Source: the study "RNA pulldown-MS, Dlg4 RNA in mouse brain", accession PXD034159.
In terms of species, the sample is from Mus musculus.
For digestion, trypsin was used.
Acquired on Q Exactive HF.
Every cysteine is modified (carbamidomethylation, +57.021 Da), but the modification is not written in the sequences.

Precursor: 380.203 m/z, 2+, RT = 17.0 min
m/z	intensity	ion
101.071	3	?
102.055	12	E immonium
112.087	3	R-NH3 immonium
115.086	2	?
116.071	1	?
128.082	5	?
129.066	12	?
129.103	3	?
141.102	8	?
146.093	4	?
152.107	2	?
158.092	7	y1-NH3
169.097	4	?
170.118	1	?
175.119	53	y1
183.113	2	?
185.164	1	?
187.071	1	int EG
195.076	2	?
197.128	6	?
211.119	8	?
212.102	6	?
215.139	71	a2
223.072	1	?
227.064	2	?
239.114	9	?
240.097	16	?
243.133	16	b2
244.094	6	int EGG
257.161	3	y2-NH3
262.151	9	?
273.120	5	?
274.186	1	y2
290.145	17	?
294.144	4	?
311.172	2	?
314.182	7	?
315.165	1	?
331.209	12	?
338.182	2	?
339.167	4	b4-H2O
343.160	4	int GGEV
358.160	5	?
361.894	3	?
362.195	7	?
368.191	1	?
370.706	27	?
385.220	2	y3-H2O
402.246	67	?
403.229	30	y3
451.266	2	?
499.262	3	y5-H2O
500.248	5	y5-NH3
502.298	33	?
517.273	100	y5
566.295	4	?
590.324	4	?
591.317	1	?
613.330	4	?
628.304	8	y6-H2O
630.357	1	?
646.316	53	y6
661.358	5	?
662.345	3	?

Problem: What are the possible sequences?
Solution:
- LEGGEVR (99%)

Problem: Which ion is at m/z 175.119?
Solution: The ion observed at m/z 175.119 is y1. It represents the last residue (R), charge 1+.

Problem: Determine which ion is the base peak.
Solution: At m/z 517.273: y5, corresponding to the last 5 residues (GGEVR), charge 1+.

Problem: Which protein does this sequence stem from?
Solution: Coiled-coil domain containing 187 (Ccdc187, A0A2I3BPI0), residues 1672 to 1678.